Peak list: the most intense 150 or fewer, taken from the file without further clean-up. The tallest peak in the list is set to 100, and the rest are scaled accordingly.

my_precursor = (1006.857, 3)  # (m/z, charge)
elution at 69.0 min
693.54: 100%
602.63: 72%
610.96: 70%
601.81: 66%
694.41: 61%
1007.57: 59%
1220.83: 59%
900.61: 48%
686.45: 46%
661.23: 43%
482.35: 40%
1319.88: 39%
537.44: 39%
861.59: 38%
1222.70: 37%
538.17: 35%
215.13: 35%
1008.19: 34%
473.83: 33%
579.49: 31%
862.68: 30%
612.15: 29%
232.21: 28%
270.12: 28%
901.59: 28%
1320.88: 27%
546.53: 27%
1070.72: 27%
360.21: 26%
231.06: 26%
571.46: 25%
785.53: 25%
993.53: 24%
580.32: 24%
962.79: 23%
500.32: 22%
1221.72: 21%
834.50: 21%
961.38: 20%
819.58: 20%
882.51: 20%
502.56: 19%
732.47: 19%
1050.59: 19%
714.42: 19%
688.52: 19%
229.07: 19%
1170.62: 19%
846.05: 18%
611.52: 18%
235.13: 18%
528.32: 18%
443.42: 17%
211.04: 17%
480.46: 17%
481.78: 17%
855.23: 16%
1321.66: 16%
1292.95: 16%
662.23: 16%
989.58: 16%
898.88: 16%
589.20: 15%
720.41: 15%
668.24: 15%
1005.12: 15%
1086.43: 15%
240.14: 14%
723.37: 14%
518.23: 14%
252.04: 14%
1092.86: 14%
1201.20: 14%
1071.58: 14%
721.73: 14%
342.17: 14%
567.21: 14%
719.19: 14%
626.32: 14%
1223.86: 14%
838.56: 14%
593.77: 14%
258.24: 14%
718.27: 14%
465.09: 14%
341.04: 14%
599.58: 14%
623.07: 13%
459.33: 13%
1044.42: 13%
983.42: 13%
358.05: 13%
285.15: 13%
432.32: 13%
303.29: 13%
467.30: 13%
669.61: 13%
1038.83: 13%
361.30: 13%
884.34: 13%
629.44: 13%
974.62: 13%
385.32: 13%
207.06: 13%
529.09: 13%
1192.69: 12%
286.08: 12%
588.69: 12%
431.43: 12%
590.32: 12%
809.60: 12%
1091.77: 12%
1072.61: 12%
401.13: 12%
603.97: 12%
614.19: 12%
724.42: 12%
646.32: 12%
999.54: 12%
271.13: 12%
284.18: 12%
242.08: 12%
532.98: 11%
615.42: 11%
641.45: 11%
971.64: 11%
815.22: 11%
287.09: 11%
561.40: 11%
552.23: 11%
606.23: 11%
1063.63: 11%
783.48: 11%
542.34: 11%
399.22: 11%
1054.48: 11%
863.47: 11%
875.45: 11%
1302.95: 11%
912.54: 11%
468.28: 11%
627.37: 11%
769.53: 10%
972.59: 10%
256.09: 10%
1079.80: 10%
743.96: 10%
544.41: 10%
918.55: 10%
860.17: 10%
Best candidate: RIPIVNPATEEVIGDIPAATTEDVDVAVN 90%
Chemical formula: C131H216N34O47
Theoretical neutral mass: 3017.5557 Da
Share of listed intensity explained: 18%
Protein match: Aminoaldehyde dehydrogenase ALDH10A8, chloroplastic (ALDH10A8, Q9S795)
Species: Arabidopsis thaliana
Neutral mass: 3017.549 Da
Termini: one end was not made by the enzyme
Order not shown by the fragments: R1-I4, P7-A8, T9-E10, I13-V26, V28-N29
Labelled peaks:
693.54: b6
610.96: b11++
1220.83: b11
1319.88: b12
861.59: b8
579.49: b5
232.21: y2
1320.88: b12 M+1
546.53: b10++
500.32: y5-NH3
1221.72: b11 M+1
714.42: y7-NH3
480.46: b4
303.29: y3
385.32: y4-NH3
1091.77: b10

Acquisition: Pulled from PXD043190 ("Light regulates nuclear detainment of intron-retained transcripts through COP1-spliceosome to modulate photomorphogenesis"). The biological source of the sample is Arabidopsis thaliana. Sample conditions: genotype: DCS4 overexpression (Flag tag); treatment: immunoprecipitation bait DCS4 (Flag tag). Proteins were cut into peptides with trypsin. Instrument: Orbitrap Fusion; fragmentation: HCD. Low-resolution MS/MS; allow 0.5 m/z on fragment masses.